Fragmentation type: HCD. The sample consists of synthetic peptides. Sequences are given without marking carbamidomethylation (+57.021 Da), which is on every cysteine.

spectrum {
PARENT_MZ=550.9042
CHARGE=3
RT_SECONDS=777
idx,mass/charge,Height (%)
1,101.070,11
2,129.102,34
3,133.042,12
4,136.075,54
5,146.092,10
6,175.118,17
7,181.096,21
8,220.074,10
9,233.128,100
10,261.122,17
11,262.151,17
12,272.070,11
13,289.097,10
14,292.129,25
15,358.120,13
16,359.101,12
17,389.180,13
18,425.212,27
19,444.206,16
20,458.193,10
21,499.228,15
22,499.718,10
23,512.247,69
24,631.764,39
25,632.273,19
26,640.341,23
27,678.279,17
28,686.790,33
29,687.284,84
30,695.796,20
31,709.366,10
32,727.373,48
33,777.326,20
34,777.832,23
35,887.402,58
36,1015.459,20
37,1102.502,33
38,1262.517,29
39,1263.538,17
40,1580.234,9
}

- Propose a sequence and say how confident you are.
  PYQCSQCSKSYSR
Match confidence: 0.99
Runners-up: none close

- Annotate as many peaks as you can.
  101.070 imm Q | 133.042 imm C(cam) | 136.075 imm Y | 175.118 y1 | 233.128 a2 | 261.122 b2 | 262.151 y2 | 289.097 internal QC | 292.129 internal YQ | 389.180 b3 | 425.212 y3 | 444.206 y7++ | 499.228 y8-H2O++ | 499.718 y8-NH3++ | 512.247 y4 | 631.764 y10++ | 640.341 y5 | 686.790 y11-H2O++ | 687.284 y11-NH3++ | 695.796 y11++ | 709.366 y6-H2O | 727.373 y6 | 777.326 y12++ | 777.832 y12++ isotope | 887.402 y7 | 1015.459 y8 | 1102.502 y9 | 1262.517 y10

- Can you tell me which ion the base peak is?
  You are looking at a2 at m/z 233.128, which corresponds to the first 2 residues (PY), charge 1+, minus CO.